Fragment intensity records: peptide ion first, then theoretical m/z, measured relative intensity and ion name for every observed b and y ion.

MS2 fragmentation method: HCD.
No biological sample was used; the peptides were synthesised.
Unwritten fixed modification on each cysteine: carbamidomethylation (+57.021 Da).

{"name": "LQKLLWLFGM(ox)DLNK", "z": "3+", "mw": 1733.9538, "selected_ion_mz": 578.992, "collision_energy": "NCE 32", "mz": [147.1128,242.1499,261.1557,370.2449,374.2398,391.7498,420.6996,448.2918,483.3289,489.2667,596.4130,636.3021,693.3236,747.4129,782.4923,840.3920,895.5764,953.4761,1139.5554], "i": [11,18,24,9,14,10,18,7,18,15,18,11,89,8,38,100,10,17,5], "label": ["y1+","b2+","y2+","b3+","y3+","b6++","y7++","b7++","b4+","y4+","b5+","y5+","y6+","y12++","b6+","y7+","b7+","y8+","y9+"]}

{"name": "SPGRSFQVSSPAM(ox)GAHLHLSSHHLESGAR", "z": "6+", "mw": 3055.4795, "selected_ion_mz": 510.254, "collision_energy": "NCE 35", "mz": [175.1190,185.0921,303.1775,380.6905,385.2012,390.2096,430.2247,444.2252,453.7307,473.7407,485.2467,497.2467,517.2567,519.2521,527.6062,540.7627,551.2852,565.7831,570.2924,576.2825,597.3047,619.3042,632.3362,642.9832,665.8342,722.3762,760.3737,769.3951,790.9056,826.4242,854.9349,906.4540,1080.5181], "i": [62,32,7,26,68,50,19,10,24,18,6,13,18,66,7,28,6,6,20,28,33,21,100,8,31,13,32,45,11,9,10,11,15], "label": ["y1+","b2+","y3+","b7++","y7++","y4+","b8++","y12+++","y8++","b9++","b5+","y9++","b10++","y5+","y14+++","y10++","y15+++","b11++","y16+++","b17+++","y11++","y17+++","y6+","y18+++","y12++","y13++","b7+","y7+","y14++","y15++","y16++","y8+","y10+"]}

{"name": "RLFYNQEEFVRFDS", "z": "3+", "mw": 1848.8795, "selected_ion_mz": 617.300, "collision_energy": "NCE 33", "mz": [106.0499,221.0768,270.1924,347.6872,368.1452,411.7165,417.2609,476.2378,524.2463,580.3242,623.3148,694.3671,741.8781,770.3832,822.4257,872.9257,899.4258,951.4683,1028.4684,1080.5109], "i": [15,7,16,18,2,12,100,8,42,77,51,60,10,72,33,9,72,16,26,15], "label": ["y1+","y2+","b2+","b5++","y3+","b6++","b3+","b7++","y4+","b4+","y5+","b5+","b11++","y6+","b6+","b13++","y7+","b7+","y8+","b8+"]}

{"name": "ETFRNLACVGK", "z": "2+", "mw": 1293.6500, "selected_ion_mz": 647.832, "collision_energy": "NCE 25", "mz": [147.1128,204.1343,303.2027,416.7192,463.2333,496.7346,532.7871,534.2671,534.2704,583.3110,647.3545,761.3940,761.3975,832.4312,992.4619,1091.5303,1148.5518], "i": [12,45,16,3,14,11,5,5,5,26,100,6,6,20,31,48,34], "label": ["y1+","y2+","y3+","b7++","y4+","b8++","y9++","b4+","y5+","y10++","y6+","b6+","y7+","b7+","b8+","b9+","b10+"]}

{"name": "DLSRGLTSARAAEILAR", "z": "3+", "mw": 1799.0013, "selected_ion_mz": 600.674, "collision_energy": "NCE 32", "mz": [175.1190,229.1183,246.1561,359.2401,472.2514,472.3242,485.7932,529.2911,579.8331,642.3569,672.4039,721.3915,743.4410,777.9335,813.4521,830.4366,901.4738], "i": [100,29,7,8,12,24,10,38,14,10,28,40,36,97,46,8,8], "label": ["y1+","b2+","y2+","y3+","b4+","y4+","y9++","b10++","y11++","b6+","y6+","b14++","y7+","b15++","b16++","b8+","b9+"]}

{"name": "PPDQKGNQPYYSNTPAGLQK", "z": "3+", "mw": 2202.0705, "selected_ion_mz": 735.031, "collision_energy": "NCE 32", "mz": [147.1128,195.1128,275.1714,310.1397,388.2554,433.2118,438.1983,445.2769,481.7382,516.3140,563.2698,566.2933,613.3668,623.3148,644.8015,669.8381,688.3175,714.4145,737.3577,795.8628,828.4574,865.4163,915.4894,1053.5161,1078.5527,1125.5323,1241.6161,1338.6688], "i": [9,5,16,8,5,10,18,17,13,7,21,13,100,8,9,14,5,19,13,7,20,36,58,6,53,7,13,15], "label": ["y1+","b2+","y2+","b3+","y3+","b8++","b4+","y4+","b9++","y5+","b10++","b5+","y6+","b6+","b11++","y12++","b12++","y7+","b7+","b14++","y8+","b8+","y9+","y19++","y10+","b10+","y11+","y12+"]}

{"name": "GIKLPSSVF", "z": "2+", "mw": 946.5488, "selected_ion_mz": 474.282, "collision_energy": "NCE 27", "mz": [166.0863,171.1128,265.1547,299.2078,342.2080,391.7422,412.2918,509.3446,536.2715,596.3766,649.3555,683.4086,777.4505,782.4771], "i": [100,5,10,3,1,2,16,2,11,3,6,52,24,38], "label": ["y1+","b2+","y2+","b3+","b7++","b8++","b4+","b5+","y5+","b6+","y6+","b7+","y7+","b8+"]}

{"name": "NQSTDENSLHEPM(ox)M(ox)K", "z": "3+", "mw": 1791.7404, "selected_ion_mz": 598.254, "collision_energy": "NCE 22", "mz": [243.1088,330.1408,402.6726,459.2146,502.7306,538.2364,559.7521,624.2734,681.7869,732.3107,775.8267,804.3379], "i": [24,3,1,1,1,2,4,5,10,19,100,2], "label": ["b2+","b3+","y6++","y7++","y8++","y4+","y9++","y10++","y11++","y12++","y13++","y6+"]}

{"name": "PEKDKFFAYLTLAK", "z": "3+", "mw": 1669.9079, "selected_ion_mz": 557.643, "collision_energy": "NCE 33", "mz": [147.1128,218.1499,227.1026,299.6634,331.2340,355.1976,373.1976,432.2816,446.7318,470.2245,482.2504,545.3657,563.7820,598.3195,601.3526,620.3240,658.8661,670.8479,708.4291,722.9136,727.3900,745.3879,779.4662,787.4349,926.5346,963.4935,1073.6030], "i": [72,51,59,11,29,9,51,53,55,18,40,51,39,18,8,31,8,31,90,56,27,24,100,57,55,15,17], "label": ["y1+","y2+","b2+","b5++","y3+","b3+","b6++","y4+","b7++","b4+","b8++","y5+","b9++","b5+","y10++","b10++","y11++","b11++","y6+","y12++","b12++","b6+","y7+","y13++","y8+","b8+","y9+"]}

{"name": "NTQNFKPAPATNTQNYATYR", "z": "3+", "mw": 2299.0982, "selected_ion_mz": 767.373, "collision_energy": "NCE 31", "mz": [175.1190,216.0979,338.1823,344.1565,439.2299,458.1994,499.7563,508.7434,510.2671,585.7988,605.2678,673.3304,700.3337,735.8522,784.3786,787.3734,830.4155,848.4261,901.4526,915.4319,978.9818,1016.4796,1043.0111,1069.5425,1130.5225,1170.5902,1231.5702,1284.6332,1302.6073,1399.6600,1567.7500], "i": [24,43,16,17,33,18,5,3,53,3,28,53,20,3,9,100,5,10,21,60,3,49,4,12,34,10,18,8,10,14,21], "label": ["y1+","b2+","y2+","b3+","y3+","b4+","b9++","y8++","y4+","b11++","b5+","y5+","y12++","y13++","y14++","y6+","b7+","y15++","b8+","y7+","y17++","y8+","y18++","b10+","y9+","b11+","y10+","b12+","y11+","y12+","y14+"]}

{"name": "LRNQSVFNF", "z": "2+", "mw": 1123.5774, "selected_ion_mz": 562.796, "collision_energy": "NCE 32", "mz": [166.0863,256.6506,270.1924,280.1292,300.1666,349.7008,384.2354,423.2350,427.1976,480.2565,512.2939,599.3260,698.3944,845.4628,959.5057], "i": [55,1,5,35,8,3,4,1,6,1,11,37,100,59,26], "label": ["y1+","b4++","b2+","y2+","b5++","b6++","b3+","b7++","y3+","b8++","b4+","b5+","b6+","b7+","b8+"]}

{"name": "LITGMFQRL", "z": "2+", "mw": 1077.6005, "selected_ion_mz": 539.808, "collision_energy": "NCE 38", "mz": [132.1019,227.1754,288.2030,328.2231,347.6889,385.2445,416.2616,474.2602,563.3300,694.3705,751.3920,852.4396,947.5131,965.5237], "i": [1,13,4,1,1,1,6,1,20,10,31,100,2,8], "label": ["y1+","b2+","y2+","b3+","y5++","b4+","y3+","b8++","y4+","y5+","y6+","y7+","b8+","y8+"]}